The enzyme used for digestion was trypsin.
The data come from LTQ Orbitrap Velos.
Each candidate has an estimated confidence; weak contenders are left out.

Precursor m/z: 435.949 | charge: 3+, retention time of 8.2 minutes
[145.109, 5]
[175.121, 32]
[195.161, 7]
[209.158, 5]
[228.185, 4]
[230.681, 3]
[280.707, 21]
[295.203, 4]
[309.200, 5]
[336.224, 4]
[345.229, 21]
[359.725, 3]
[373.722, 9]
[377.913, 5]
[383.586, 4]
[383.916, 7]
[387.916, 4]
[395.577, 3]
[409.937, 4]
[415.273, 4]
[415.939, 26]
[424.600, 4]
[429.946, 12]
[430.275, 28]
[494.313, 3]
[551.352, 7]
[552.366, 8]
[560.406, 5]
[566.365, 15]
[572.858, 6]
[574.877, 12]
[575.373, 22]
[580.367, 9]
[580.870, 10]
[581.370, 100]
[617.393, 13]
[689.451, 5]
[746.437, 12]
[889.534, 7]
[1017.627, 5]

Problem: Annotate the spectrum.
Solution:
175.121	y1 +R
560.406	y3 +LK(itraq4)
280.707	y3^2
689.451	y4 +E
345.229	y4^2
889.534	y6 +AE
209.158	b1^2 +(itraq4)-K(itraq4)
617.393	b3 +AE
309.200	b3^2
746.437	b4 +E
373.722	b4^2
566.365	b6^2 +LK(itraq4)
336.224	y4-H2O^2
429.946	parent-H2O^3
430.275	parent-NH3^3

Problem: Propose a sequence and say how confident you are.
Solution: {"(itraq4)-K(itraq4)AEELK(itraq4)R": "fairly confident, 85%", "another sequence or form": "doubtful, 15%"}

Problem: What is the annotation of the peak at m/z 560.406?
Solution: The peak at m/z 560.406 is the ion y3, which here means the last 3 residues (LKR), charge 1+.